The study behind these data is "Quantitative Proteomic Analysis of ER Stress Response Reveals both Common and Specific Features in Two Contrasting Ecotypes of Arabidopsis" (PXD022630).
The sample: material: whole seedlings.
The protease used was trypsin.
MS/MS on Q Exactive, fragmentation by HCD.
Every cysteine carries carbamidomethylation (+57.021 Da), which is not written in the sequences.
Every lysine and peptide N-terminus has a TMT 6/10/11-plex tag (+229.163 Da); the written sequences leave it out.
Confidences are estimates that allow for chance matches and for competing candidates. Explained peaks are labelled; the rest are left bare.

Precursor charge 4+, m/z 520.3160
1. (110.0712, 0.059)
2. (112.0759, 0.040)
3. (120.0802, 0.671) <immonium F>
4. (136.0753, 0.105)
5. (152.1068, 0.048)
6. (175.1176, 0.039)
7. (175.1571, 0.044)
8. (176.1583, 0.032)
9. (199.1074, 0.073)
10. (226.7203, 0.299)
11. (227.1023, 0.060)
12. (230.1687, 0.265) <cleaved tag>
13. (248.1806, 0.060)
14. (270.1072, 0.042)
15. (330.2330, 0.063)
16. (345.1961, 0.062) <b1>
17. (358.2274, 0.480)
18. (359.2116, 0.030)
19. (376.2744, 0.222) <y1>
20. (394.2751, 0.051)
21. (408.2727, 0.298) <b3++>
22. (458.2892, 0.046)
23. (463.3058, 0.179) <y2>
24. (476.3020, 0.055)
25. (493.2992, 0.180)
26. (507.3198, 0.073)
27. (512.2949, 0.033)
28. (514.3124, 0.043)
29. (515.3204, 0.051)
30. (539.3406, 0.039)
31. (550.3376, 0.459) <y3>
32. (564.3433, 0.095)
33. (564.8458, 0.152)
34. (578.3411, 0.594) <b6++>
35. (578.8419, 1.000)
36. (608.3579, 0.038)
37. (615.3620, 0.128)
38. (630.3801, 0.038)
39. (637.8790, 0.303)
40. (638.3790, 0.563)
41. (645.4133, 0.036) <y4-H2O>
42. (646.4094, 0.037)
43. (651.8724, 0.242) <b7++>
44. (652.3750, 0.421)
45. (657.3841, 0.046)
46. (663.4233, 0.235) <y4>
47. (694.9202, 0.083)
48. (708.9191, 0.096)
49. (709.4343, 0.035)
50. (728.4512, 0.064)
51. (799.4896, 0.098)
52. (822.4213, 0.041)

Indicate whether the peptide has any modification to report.
Negative.

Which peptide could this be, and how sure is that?
DLKPENFLLSSK
ID confidence: 0.99

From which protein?
Calcium-dependent protein kinase 19 (CPK19, Q1PFH8), residues 222 to 233; number of other genes with the same peptide: 12.

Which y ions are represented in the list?
y1, y2, y3 and y4.

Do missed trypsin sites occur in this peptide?
Count: 0.